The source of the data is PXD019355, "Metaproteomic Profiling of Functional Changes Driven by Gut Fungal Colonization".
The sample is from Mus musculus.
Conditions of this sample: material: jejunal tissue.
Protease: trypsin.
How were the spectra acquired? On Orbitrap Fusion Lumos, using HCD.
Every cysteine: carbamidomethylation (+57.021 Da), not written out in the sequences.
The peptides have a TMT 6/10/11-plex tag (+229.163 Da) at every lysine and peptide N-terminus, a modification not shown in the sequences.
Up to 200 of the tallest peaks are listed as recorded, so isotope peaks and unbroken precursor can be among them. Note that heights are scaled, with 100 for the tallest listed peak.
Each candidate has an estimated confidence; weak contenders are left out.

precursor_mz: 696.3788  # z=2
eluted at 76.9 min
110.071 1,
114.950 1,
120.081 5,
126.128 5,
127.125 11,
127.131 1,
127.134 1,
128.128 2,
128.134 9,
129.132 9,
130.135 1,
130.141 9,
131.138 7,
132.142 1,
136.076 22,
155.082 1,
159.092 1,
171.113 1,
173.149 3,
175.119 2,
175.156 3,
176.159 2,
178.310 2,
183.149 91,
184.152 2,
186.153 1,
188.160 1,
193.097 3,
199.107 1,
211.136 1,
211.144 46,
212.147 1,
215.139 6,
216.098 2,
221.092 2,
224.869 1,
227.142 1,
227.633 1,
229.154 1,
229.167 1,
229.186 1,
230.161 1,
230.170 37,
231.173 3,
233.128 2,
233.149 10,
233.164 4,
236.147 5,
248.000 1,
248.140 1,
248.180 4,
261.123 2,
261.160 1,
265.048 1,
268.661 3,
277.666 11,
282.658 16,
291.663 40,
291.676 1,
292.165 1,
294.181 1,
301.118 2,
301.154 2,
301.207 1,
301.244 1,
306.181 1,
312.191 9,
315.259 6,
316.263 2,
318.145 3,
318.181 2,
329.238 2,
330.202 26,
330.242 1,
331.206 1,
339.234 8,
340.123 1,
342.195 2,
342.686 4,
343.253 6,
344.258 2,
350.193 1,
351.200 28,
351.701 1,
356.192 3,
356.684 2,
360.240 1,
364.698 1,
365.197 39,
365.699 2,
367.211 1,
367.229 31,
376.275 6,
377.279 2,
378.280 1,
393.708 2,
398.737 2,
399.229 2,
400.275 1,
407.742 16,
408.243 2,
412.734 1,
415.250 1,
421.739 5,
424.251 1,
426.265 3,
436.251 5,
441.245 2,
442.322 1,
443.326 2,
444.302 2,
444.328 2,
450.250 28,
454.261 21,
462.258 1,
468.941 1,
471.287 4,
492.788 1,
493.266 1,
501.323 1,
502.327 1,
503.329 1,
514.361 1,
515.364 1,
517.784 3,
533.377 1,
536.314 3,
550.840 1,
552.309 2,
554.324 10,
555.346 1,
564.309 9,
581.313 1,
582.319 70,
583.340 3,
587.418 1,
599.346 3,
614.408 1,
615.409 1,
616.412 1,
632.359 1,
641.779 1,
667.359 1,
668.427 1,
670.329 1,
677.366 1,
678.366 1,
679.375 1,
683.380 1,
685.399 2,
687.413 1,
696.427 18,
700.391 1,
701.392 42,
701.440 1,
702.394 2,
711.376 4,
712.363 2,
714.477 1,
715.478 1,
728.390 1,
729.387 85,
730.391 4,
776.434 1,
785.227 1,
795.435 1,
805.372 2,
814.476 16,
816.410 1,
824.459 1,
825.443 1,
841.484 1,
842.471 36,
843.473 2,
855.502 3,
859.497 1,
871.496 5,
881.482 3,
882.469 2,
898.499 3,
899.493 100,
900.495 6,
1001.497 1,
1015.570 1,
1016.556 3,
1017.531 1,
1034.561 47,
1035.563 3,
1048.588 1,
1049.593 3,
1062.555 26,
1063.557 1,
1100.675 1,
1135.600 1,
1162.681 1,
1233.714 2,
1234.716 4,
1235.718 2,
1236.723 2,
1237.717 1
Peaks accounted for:
mz,ion
233.149,y2 +IT
330.202,y3 +P
493.266,y4 +Y
367.229,b1 +H
454.261,b2 +S
582.319,b3 +Q
729.387,b4 +F
842.471,b5 +I
421.739,b5^2
899.493,b6 +G
450.250,b6^2
1062.555,b7 +Y
215.139,y2-18
312.191,y3-18
436.251,b2-18
564.309,b3-18
711.376,b4-18
712.363,b4-17
824.459,b5-18
825.443,b5-17
412.734,b5-18^2
881.482,b6-18
882.469,b6-17
441.245,b6-18^2
339.234,a1
426.265,a2
554.324,a3
701.392,a4
814.476,a5
871.496,a6
1034.561,a7
171.113,int IG
183.149,int PI-28
193.097,int GY-28
211.144,int PI
216.098,int SQ
221.092,int GY
233.128,int YP-28
233.164,int FI-28
261.123,int YP
261.160,int FI
318.145,int GYP
318.181,int FIG
110.071,imm(H)
120.081,imm(F)
136.076,imm(Y)
230.170,tag ion
126.128,reporter ion
127.125,reporter ion
127.131,reporter ion
127.134,reporter ion
128.128,reporter ion
128.134,reporter ion
129.132,reporter ion
130.135,reporter ion
130.141,reporter ion
131.138,reporter ion
132.142,reporter ion+i
184.152,int PI-28+i
212.147,int PI+i
231.173,tag ion+i
331.206,y3+i
702.394,a4+i
730.391,b4+i
843.473,b5+i
900.495,b6+i
1035.563,a7+i
1063.557,b7+i
Putative IDs:
  HSQFIGYPIT	99%
Calculated monoisotopic mass: 1390.7448 Da
Precursor mass error: -1.3 ppm
Bond coverage: 8 of 9
Specificity: one end was not made by the enzyme
Stretches of unproven order: I9-T10